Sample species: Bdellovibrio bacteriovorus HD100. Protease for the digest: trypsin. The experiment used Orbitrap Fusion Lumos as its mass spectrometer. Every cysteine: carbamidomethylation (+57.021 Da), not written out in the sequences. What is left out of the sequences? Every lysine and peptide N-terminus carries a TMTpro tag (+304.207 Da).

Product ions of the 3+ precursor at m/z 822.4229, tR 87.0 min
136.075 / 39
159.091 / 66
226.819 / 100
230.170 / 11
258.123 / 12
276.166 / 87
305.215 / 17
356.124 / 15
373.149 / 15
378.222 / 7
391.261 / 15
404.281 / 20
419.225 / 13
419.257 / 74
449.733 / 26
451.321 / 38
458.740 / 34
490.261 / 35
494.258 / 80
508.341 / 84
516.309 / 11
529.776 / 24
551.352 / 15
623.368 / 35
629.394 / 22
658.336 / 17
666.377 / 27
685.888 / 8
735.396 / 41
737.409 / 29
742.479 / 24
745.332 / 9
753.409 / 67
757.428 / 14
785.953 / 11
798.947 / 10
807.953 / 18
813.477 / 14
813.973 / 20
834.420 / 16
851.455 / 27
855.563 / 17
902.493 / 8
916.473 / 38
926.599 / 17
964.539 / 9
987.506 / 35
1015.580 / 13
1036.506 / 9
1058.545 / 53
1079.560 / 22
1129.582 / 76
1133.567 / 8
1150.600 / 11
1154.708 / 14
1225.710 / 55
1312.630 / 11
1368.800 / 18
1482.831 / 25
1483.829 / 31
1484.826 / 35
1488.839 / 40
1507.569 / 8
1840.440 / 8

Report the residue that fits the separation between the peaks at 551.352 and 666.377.
The residue matching the gap of 115.025 is aspartate (D), residue mass 115.027.

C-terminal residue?
K, lysine.

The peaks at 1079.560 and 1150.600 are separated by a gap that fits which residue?
That is a gap of 71.040, so it matches alanine (A) (residue mass 71.037).

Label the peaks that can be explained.
- y1 +K, 451.321
- y2 +G, 508.341
- y3 +D, 623.368
- y4 +N, 737.409
- y5 +N, 851.455
- y6 +L, 964.539
- y7 +D, 1079.560
- y8 +A, 1150.600
- b1 +V, 404.281
- b2 +F, 551.352
- b3 +D, 666.377
- b4 +S, 753.409
- b5 +Y, 916.473
- b6 +A, 987.506
- b7 +A, 1058.545
- b8 +A, 1129.582
- y5-NH3, 834.420
- y8-NH3, 1133.567
- b4-H2O, 735.396
- int AW, 258.123
- int WAD, 373.149
- immonium Y, 136.075
- immonium W, 159.091
- intact tag, 305.215

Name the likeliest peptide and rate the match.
{"VFDSYAAAWADLNNDGK": 0.99}
Probable co-eluting peptide: NPIILALDVDTR (2+, m/z 822.49): y2 276.166, y4 490.261, b2 516.309, b3 629.394, b4 742.479, b5 855.563, y8 902.493, b6 926.599, y9 1015.580, b8 1154.708, y11 1225.710, b10 1368.800